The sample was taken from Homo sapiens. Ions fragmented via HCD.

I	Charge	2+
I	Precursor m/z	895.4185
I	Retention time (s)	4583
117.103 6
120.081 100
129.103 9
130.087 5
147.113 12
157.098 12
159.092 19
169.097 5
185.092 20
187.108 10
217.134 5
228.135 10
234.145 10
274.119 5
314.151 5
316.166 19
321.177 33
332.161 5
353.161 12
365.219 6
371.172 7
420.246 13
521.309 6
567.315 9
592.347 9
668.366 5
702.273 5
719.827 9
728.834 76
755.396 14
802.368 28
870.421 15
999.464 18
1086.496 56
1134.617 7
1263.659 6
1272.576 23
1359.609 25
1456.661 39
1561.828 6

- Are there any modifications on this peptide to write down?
  Modifications to report: none.

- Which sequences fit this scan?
  VSFPSWSEDSTFVSSK
Probability: 99%

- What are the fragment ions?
  immonium F (120.081), y1-H2O (129.103), y1-NH3 (130.087), y1 (147.113), internal-PS-CO (157.098), immonium W (159.092), b2-H2O (169.097), internal-PS (185.092), b2 (187.108), y2 (234.145), internal-SW (274.119), internal-SFP-H2O (314.151), b3-H2O (316.166), y3 (321.177), internal-SFP (332.161), internal-PSW-H2O (353.161), internal-PSW (371.172), y4 (420.246), y5 (567.315), y6 (668.366), internal-PSWSED (702.273), y13-H2O++ (719.827), y13++ (728.834), y7 (755.396), y14++ (802.368), y8 (870.421), y9 (999.464), y10 (1086.496), y11 (1272.576), y12 (1359.609), y13 (1456.661)